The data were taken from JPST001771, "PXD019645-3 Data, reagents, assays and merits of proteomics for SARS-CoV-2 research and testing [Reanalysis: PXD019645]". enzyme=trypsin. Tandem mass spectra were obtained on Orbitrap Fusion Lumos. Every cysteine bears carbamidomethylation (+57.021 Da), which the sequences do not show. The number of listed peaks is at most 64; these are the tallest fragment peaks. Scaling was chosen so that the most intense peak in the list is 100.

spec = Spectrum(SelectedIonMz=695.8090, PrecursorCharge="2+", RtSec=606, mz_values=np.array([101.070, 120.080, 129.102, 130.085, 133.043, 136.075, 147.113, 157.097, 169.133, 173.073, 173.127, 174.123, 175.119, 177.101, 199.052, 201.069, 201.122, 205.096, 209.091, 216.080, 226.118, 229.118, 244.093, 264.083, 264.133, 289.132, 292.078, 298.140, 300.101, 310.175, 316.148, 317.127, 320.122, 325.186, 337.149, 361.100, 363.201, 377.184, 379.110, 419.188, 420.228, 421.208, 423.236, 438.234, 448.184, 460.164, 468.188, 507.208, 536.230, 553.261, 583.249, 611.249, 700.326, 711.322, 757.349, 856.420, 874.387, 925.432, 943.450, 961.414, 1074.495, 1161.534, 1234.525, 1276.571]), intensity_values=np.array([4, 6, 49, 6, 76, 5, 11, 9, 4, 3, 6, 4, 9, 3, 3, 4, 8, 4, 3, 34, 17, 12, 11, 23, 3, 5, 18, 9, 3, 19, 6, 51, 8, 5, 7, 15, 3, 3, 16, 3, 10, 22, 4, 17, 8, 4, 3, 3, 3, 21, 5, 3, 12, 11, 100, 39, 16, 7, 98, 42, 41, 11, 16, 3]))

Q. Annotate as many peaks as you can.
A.
  147.113 y1
  310.175 y2
  438.234 y3
  553.261 y4
  700.326 y5
  757.349 y6
  856.420 y7
  943.450 y8
  1074.495 y9
  1234.525 y10
  157.097 b2
  317.127 b3
  130.085 y1-NH3
  421.208 y3-NH3
  536.230 y4-NH3
  925.432 y8-H2O
  129.102 a2
  289.132 a3
  177.101 GF-CO internal
  205.096 GF internal
  244.093 DQ internal
  264.083 CM-CO internal
  292.078 CM internal
  320.122 GFD internal
  361.100 CMS-H2O internal
  379.110 CMS internal
  419.188 VGFD internal
  448.184 GFDQ internal
  101.070 imm. Q
  120.080 imm. F
  133.043 imm. C(cam)
  136.075 imm. Y

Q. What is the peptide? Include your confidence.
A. GVCMSVGFDQYK
Estimated probability: 0.99